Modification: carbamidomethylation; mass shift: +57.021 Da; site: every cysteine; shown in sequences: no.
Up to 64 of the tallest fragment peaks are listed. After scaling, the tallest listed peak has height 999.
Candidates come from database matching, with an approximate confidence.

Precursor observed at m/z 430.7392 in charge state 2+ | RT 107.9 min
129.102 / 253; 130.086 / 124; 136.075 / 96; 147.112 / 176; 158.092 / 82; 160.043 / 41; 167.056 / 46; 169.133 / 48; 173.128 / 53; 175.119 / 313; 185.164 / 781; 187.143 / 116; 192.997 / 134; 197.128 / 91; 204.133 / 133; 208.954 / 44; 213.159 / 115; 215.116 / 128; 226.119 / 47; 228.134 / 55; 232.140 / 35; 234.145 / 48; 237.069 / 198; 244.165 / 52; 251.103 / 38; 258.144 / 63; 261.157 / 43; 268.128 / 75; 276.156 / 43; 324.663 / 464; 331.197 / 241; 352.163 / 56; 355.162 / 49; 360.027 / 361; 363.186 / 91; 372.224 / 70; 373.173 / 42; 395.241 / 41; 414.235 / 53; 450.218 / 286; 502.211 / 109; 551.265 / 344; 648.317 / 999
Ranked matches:
- VIPTSSEK: very high
Elemental formula: C37H65N9O14; Calculated mass: 859.4651 Da; Error: -1.5 ppm; Bond coverage: 6 of 7; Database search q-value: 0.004; From protein: Matrix-remodeling-associated protein 5 (MXRA5, Q9NR99); Residues: 2387-2394; Precursor neutral mass: 859.464 Da; Order taken from the database: V1-I2
Peak identities:
129.102 / 253 y(1)-H2O; 130.086 / 124 y(1)-NH3; 136.075 / 96 ?; 147.112 / 176 y(1); 158.092 / 82 ?; 160.043 / 41 ?; 167.056 / 46 ?; 169.133 / 48 ?; 173.128 / 53 ?; 175.119 / 313 ?; 185.164 / 781 a(2); 187.143 / 116 ?; 192.997 / 134 ?; 197.128 / 91 ?; 204.133 / 133 ?; 208.954 / 44 ?; 213.159 / 115 b(2); 215.116 / 128 ?; 226.119 / 47 ?; 228.134 / 55 ?; 232.140 / 35 ?; 234.145 / 48 ?; 237.069 / 198 ?; 244.165 / 52 ?; 251.103 / 38 ?; 258.144 / 63 y(2)-H2O; 261.157 / 43 ?; 268.128 / 75 ?; 276.156 / 43 y(2); 324.663 / 464 y(6)++; 331.197 / 241 ?; 352.163 / 56 ?; 355.162 / 49 ?; 360.027 / 361 ?; 363.186 / 91 y(3); 372.224 / 70 ?; 373.173 / 42 internal-PTSS; 395.241 / 41 ?; 414.235 / 53 ?; 450.218 / 286 y(4); 502.211 / 109 internal-PTSSE; 551.265 / 344 y(5); 648.317 / 999 y(6)

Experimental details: The sample derives from Homo sapiens. Cleavage enzyme: trypsin. Source instrument: Q Exactive.